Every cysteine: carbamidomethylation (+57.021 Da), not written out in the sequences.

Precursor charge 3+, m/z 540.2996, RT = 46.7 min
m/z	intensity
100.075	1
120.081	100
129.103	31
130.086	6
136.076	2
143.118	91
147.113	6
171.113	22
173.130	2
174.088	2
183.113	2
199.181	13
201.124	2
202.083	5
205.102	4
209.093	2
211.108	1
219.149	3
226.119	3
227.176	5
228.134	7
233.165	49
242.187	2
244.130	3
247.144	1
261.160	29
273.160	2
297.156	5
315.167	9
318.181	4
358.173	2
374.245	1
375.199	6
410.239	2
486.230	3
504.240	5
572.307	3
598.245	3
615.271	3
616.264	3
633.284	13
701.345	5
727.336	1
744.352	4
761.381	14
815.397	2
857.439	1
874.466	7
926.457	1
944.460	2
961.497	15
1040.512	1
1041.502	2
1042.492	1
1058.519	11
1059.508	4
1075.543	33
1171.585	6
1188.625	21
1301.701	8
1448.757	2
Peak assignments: y1 = 147.113 | y2 = 261.160 | y3 = 375.199 | y4 = 504.240 | y5 = 633.284 | y6 = 761.381 | y7 = 874.466 | y8 = 961.497 | y9 = 1075.543 | y10 = 1188.625 | y11 = 1301.701 | b2 = 171.113 | b3 = 318.181 | y1-H2O = 129.103 | y1-NH3 = 130.086 | y2-NH3 = 244.130 | y3-NH3 = 358.173 | y4-H2O = 486.230 | y5-H2O = 615.271 | y5-NH3 = 616.264 | y6-NH3 = 744.352 | y7-NH3 = 857.439 | y8-NH3 = 944.460 | y9-NH3 = 1058.519 | y10-NH3 = 1171.585 | a2 = 143.118 | int. SL-CO = 173.130 | int. NS-CO = 174.088 | int. SL-H2O = 183.113 | int. LI-CO = 199.181 | int. SL = 201.124 | int. NS = 202.083 | int. VF-CO = 219.149 | int. LI = 227.176 | int. IN = 228.134 | int. LK = 242.187 | int. VF = 247.144 | int. INS-H2O = 297.156 | int. INS = 315.167 | int. FLI = 374.245 | imm F = 120.081
Peptide matches: {"AVFLINSLKEENNK": 0.99}
Formula: C72H119N19O23
Calculated mass: 1617.8726 Da
Mass error: +2.7 ppm
Share of listed intensity explained: 85%
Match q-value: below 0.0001
Protein: Cell division protein ZapB (FUT82_02840, A0A0B7GXT1)
Location: 17-30
Precursor neutral mass: 1617.877 Da
Order not shown by the fragments: A1-V2

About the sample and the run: Experimental condition: material: cell pellet. Digestion of the proteins employed trypsin. Instrument of acquisition: Q Exactive.